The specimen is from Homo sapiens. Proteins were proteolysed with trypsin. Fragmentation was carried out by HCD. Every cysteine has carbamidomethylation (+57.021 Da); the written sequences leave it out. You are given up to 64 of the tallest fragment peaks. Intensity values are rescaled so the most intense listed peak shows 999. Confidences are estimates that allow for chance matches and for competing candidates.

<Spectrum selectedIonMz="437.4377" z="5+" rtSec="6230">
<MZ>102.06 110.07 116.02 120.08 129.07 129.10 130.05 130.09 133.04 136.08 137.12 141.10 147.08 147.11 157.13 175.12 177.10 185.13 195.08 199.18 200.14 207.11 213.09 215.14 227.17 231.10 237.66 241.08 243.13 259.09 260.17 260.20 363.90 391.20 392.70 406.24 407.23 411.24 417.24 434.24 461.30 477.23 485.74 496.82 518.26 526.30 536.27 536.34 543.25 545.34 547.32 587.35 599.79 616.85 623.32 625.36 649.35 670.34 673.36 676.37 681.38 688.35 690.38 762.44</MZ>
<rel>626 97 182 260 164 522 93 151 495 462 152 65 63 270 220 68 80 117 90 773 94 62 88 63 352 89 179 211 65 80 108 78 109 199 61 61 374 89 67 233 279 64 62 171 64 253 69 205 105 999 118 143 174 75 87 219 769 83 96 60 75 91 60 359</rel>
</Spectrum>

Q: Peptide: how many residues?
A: Its length is 18 residues.

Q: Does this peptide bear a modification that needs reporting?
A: No, none to report.

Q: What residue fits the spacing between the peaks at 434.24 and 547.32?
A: With a residue mass of 113.08, leucine or isoleucine (L/I) matches the gap of 113.08.

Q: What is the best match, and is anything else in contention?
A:
1. AKAYLEEECPATLRKYLK	99%

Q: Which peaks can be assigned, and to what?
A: 147.11 y1 +K, 260.20 y2 +L, 461.30 y7 2+, 496.82 y8 2+ +A, 545.34 y9 2+ +P, 363.90 y9 3+, 625.36 y10 2+ +C, 417.24 y10 3+, 200.14 b2 +AK, 434.24 b4 +AY, 547.32 b5 +L, 676.37 b6 +E, 129.10 y1-H2O, 130.09 y1-NH3, 536.34 y9-H2O 2+, 616.85 y10-NH3 2+, 406.24 a4, 477.23 int. AYLE, 102.06 imm. E, 133.04 imm. C(cam), 136.08 imm. Y

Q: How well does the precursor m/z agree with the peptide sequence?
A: Compared with the calculated m/z (437.4364), the error amounts to +3.0 ppm.

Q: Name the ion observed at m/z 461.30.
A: The peak at m/z 461.30 is the ion y7 2+, which here means the last 7 residues (TLRKYLK), charge 2+.

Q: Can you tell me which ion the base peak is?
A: Identity of m/z 545.34: y9 2+ - the last 9 residues (PATLRKYLK), charge 2+.

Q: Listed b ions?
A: b2, b4, b5 and b6.